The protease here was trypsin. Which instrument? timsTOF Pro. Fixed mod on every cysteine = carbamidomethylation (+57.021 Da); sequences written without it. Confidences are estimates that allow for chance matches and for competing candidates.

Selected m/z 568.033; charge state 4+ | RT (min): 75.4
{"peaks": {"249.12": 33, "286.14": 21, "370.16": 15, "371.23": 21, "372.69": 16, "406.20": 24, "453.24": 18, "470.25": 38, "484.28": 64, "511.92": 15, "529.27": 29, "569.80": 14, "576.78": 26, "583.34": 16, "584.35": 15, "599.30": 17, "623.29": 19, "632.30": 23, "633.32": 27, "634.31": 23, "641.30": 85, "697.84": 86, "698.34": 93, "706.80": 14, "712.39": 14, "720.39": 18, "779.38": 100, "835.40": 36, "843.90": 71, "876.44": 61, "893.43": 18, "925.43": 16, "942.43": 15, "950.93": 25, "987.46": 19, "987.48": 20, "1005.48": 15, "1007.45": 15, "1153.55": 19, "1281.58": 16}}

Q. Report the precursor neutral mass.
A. It is 2268.103 Da, since (m/z − 1.00728) × 4 gives that value.

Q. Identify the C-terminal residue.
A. K, that is, lysine.

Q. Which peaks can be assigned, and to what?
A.
m/z 470.25: y3+ +WHK
m/z 633.32: y4+ +Y
m/z 876.44: y6+ +DK
m/z 1005.48: y7+ +E
m/z 576.78: y8++ +F
m/z 1281.58: y9+ +E
m/z 641.30: y9++
m/z 697.84: y10++ +L
m/z 779.38: y11++ +Y
m/z 843.90: y12++ +E
m/z 893.43: y13++ +V
m/z 950.93: y14++ +D
m/z 634.31: y14+++
m/z 484.28: b5+
m/z 583.34: b6+ +V
m/z 712.39: b7+ +E
m/z 372.69: y5-NH3++
m/z 987.46: y7-H2O+
m/z 632.30: y9-H2O++
m/z 835.40: y12-NH3++
m/z 942.43: y14-NH3++
m/z 406.20: internal EYL
m/z 698.34: y10++ iso1

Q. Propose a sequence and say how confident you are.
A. {"AILADVEYLEFEDKYWHK": "firm"}